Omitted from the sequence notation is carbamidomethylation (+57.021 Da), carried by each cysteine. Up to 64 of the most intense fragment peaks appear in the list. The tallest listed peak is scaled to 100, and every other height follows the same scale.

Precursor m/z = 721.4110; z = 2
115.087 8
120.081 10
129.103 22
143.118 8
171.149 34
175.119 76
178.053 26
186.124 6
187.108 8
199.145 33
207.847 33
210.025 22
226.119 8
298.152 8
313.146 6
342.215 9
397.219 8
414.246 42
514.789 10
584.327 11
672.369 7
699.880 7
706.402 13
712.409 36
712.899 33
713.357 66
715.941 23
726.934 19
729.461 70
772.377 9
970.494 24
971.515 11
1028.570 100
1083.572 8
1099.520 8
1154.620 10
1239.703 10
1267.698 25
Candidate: VSARPSDSVALALR
Reliability: 99%
Modifications: none
Elemental formula: C61H108N20O20
Theoretical neutral mass: 1440.8049 Da
Mass error: +1.8 ppm
Bond coverage: 7 of 13
Protein: BFN domain-containing protein (RAM_25395, A0A9R0NZI2)
Taxon: Amycolatopsis mediterranei
Fragment annotation:
y1+	175.119
b2+	187.108
y3-NH3+	342.215
b4-NH3+	397.219
b4+	414.246
y10++	514.789
y11-NH3++	584.327
precursor-H2O++	712.409
precursor-NH3++	712.899
b7+	713.357
y7+	729.461
b10+	970.494
y10+	1028.570
b11+	1083.572
b12+	1154.620
a13+	1239.703
b13+	1267.698

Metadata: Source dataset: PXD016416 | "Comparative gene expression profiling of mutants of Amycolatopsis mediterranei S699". Material from Amycolatopsis mediterranei S699 was analysed. Recorded for this sample: material: cells. For digestion, trypsin was used. Instrument used: Q Exactive.